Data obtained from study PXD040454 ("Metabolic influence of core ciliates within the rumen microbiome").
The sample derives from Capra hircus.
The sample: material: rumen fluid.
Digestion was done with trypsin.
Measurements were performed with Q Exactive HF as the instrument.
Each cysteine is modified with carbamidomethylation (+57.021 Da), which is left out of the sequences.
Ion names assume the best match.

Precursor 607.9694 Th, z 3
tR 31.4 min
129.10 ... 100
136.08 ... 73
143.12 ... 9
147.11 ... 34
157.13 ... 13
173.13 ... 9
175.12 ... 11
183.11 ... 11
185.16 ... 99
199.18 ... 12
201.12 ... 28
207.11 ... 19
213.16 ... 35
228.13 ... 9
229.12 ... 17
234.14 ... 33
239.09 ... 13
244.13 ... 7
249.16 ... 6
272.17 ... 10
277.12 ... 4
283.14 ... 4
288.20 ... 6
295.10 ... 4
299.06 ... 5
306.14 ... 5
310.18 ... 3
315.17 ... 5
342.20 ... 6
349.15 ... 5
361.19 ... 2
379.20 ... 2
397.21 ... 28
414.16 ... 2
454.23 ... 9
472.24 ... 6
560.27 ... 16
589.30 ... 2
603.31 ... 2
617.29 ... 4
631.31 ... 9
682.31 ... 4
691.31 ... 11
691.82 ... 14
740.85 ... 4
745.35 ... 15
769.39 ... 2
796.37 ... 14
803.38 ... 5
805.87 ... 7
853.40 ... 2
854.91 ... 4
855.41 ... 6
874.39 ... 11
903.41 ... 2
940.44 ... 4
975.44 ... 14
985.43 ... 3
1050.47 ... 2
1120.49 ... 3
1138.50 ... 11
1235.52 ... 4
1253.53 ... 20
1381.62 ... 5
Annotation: 147.11 y1+, 234.14 y2+, 397.21 y3+, 560.27 y4+, 631.31 y5+, 745.35 y6+, 874.39 y7+, 975.44 y8+, 1138.50 y9+, 1253.53 y10+, 1381.62 y11+, 691.31 y11++, 740.85 y12++, 854.91 y14++, 213.16 b2+, 342.20 b3+, 129.10 y1-H2O+, 379.20 y3-H2O+, 1120.49 y9-H2O+, 1235.52 y10-H2O+, 682.31 y11-H2O++, 796.37 y13-H2O++, 185.16 a2+, 201.12 VE-CO internal, 229.12 VE internal, 244.13 KD internal, 349.15 NAY internal, 414.16 YYS internal, 472.24 EVKD internal, 136.08 immonium Y, 691.82 y11++ isotope, 855.41 y14++ isotope
Candidates:
1. LVEVKDYTENAYYSK - 0.99
PTMs: none | Calculated monoisotopic mass: 1820.8832 Da | Error: +1.7 ppm | Cleavages seen: 14 of 14 | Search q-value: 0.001 | Neutral mass: 1820.886 Da | Specificity: one end was not made by the enzyme